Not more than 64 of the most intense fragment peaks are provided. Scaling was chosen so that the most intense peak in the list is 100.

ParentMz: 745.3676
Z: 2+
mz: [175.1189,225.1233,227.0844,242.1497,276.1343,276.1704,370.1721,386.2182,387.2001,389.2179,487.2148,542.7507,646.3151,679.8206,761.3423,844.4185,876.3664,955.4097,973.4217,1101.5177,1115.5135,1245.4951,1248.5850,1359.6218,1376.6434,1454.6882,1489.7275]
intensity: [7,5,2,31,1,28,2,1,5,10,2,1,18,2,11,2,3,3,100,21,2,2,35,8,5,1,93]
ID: IQFKPDDGTTPDR (99%)
Modifications: none | Elemental formula: C64H100N18O23 | Calculated monoisotopic mass: 1488.7209 Da | Mass error: -0.2 ppm | Share of listed intensity explained: 98% | Cleavages seen: 9 of 12 | Source protein: Far upstream element-binding protein 1 (Fubp1, Q91WJ8) | Location: 305-317 | Stretches of unproven order: G8-T10, P11-D12
Explained peaks:
175.1189  y1+
225.1233  b2-NH3+
242.1497  b2+
276.1343  int(QF)
276.1704  int(FK)
370.1721  y3-NH3+
387.2001  y3+
389.2179  b3+
487.2148  y9++
542.7507  y10-NH3++
646.3151  y6+
679.8206  y12-H2O++
761.3423  y7+
844.4185  b7+
876.3664  y8+
955.4097  y9-H2O+
973.4217  y9+
1101.5177  y10+
1248.5850  y11+
1359.6218  y12-NH3+
1376.6434  y12+
1489.7275  p+

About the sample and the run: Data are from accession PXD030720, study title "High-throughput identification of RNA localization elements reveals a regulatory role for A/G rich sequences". This one is from Mus musculus. The study identifies RNA sequence elements in mouse 3′ UTRs that direct transcripts to neurites, using a massively parallel reporter assay in neuronal cell lines. Proteins binding the identified localization elements were found by pull-down with desthiobiotinylated RNA probes from lysates of differentiated CAD or N2a cells, followed by LC-MS/MS. Recorded for this sample: material: RNA pull-down eluate from differentiated neuronal cell lysate; extract: desthiobiotinylated RNA affinity purification. Proteins were cut into peptides with trypsin. Instrument of acquisition: Q Exactive HF. Fragment m/z values are singly charged equivalents where a charge could be assigned, and as recorded otherwise.